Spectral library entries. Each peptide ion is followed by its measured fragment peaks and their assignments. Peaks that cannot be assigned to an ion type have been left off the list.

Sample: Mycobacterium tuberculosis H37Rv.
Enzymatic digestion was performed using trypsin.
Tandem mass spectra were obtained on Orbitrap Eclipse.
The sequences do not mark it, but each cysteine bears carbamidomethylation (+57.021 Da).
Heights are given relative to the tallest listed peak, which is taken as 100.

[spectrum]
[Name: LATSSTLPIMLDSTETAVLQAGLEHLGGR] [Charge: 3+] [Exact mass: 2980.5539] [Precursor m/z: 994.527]
m/e	Relative intensity	annotation
157.1332	12	a(2)
183.1491	14	int LP-CO
185.1285	19	b(2)
211.1442	12	int LP
289.1632	14	y(3)
342.1868	23	int PIM
355.1973	16	b(4)-H2O
402.2423	12	y(4)
539.3047	16	y(5)
543.2793	23	b(6)-H2O
656.3540	12	b(7)-H2O
838.4520	35	y(8)
909.4948	37	y(9)
927.4849	15	y(18)++
984.0087	14	y(19)++
1037.5522	33	y(10)
1049.5382	17	y(20)++
1150.6293	47	y(11)
1154.5999	100	y(22)++
1249.6974	26	y(12)
1320.7329	16	y(13)
Conf.: very strong, 99%

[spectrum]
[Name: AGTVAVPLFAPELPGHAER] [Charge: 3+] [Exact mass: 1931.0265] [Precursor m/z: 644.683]
m/e	Relative intensity	annotation
110.0714	6	Imm-H
120.0803	37	Imm-F
175.1186	39	y(1)
212.1035	10	b(3)-H2O
230.1155	11	b(3)
304.1617	20	y(2)
311.1724	17	b(4)-H2O
329.1838	13	b(4)
382.2062	30	b(5)-H2O
400.2189	15	b(5)
446.2212	11	y(8)-NH3++
481.2763	17	b(6)-H2O
503.2554	15	y(9)++
666.3323	42	y(6)
779.4090	20	y(7)
1005.5095	98	y(9)
1006.5120	100	y(9) iso1
1076.5502	24	y(10)
Conf.: very strong, 99%

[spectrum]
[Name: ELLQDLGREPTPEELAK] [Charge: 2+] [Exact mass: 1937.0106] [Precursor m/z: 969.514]
m/e	Relative intensity	annotation
129.1014	51	y(1)-H2O
130.0858	38	y(1)-NH3
147.1126	44	y(1)
215.1383	41	a(2)
218.1489	48	y(2)
243.1332	67	b(2)
331.2347	33	y(3)
356.1429	42	int PEE
356.2164	26	b(3)
357.1747	33	int LQD
460.2766	30	y(4)
670.3643	40	y(12)++
686.3710	51	y(6)
727.8649	25	y(13)++
961.0112	100	precursor-NH3++
1054.5580	38	b(9)
1226.6320	39	y(11)
1252.6443	91	b(11)
Conf.: very strong, 99%